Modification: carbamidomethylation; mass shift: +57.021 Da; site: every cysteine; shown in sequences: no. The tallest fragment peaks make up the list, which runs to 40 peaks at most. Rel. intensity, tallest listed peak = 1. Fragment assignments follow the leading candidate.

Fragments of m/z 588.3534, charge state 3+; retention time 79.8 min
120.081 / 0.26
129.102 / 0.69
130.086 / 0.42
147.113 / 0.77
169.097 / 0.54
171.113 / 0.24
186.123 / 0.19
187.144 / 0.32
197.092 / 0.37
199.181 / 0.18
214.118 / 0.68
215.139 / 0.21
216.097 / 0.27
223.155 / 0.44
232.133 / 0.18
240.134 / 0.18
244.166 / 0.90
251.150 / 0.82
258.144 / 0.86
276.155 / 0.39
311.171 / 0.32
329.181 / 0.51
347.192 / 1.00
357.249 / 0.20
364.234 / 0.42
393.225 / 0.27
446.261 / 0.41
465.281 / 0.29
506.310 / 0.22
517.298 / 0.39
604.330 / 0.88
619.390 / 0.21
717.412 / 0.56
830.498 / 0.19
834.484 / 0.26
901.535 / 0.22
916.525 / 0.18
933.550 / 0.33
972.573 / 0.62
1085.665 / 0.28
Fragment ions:
y3: 347.19
y6: 604.33
y2-H2O: 258.14
internal IH: 251.15
y1: 147.11
y1-H2O: 129.10
b2: 214.12
y10: 972.57
y7: 717.41
y3-H2O: 329.18
internal IH-CO: 223.16
y1-NH3: 130.09
internal IIH: 364.23
y4: 446.26
y2: 276.16
y5: 517.30
b2-NH3: 197.09
b9: 933.55
internal TI-CO: 187.14
internal TIIH: 465.28
y11: 1085.67
internal NT: 216.10
internal HLAA: 393.23
internal AV: 171.11
y9: 901.54
internal TI: 215.14
y8: 830.50
a2: 186.12
b9-NH3: 916.53
Matches: {"VNTIIHLAALLSAVAEK": "confident, 99%"}
Mods: none
Molecular formula: C80H139N21O23
Precursor mass error: +1.8 ppm
Share of listed intensity explained: 79%
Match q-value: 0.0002
Source protein: NAD-dependent epimerase/dehydratase domain-containing protein (TDE_2401, Q73JL7)
Position in protein: 71-87

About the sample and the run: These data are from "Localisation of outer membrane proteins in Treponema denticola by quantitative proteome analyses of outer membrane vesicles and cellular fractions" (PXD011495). The sample was obtained from Treponema denticola ATCC 35405. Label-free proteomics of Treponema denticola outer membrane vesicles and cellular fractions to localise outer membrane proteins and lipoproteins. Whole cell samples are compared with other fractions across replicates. Experimental condition: strain: ATCC 35405. Peptides were generated by digestion with trypsin. For these measurements the instrument was Q Exactive.